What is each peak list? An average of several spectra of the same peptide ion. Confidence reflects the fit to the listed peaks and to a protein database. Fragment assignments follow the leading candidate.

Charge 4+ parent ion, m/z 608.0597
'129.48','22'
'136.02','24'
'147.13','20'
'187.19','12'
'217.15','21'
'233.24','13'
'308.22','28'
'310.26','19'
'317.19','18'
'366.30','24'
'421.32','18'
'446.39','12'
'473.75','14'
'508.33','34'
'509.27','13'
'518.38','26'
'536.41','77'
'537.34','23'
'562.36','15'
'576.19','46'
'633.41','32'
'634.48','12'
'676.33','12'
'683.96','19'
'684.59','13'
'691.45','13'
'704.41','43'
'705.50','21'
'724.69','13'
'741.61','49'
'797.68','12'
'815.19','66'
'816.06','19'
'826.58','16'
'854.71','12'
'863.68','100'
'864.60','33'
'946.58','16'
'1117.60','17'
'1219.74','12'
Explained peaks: 136.02 = imm Y, 147.13 = y1, 308.22 = b3, 310.26 = y2, 317.19 = b6++, 421.32 = b4, 508.33 = y4, 509.27 = y4 13C, 518.38 = b5-H2O, 536.41 = b5, 537.34 = b5 13C, 576.19 = y14+++, 633.41 = b6, 634.48 = b6 13C, 683.96 = y11++, 704.41 = b7, 705.50 = b7 13C, 741.61 = y12++, 815.19 = y13++, 854.71 = b15++ or y14-H2O++, 863.68 = y14++
Plausible peptides:
* AVHLDPAPFDMERDLITPTYK, very strong
Chemical formula: C110H169N27O33S
Bonds covered: 11 of 20

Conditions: The sample derives from Zea mays. Ions fragmented via HCD. Low-resolution MS/MS; allow 0.5 m/z on fragment masses.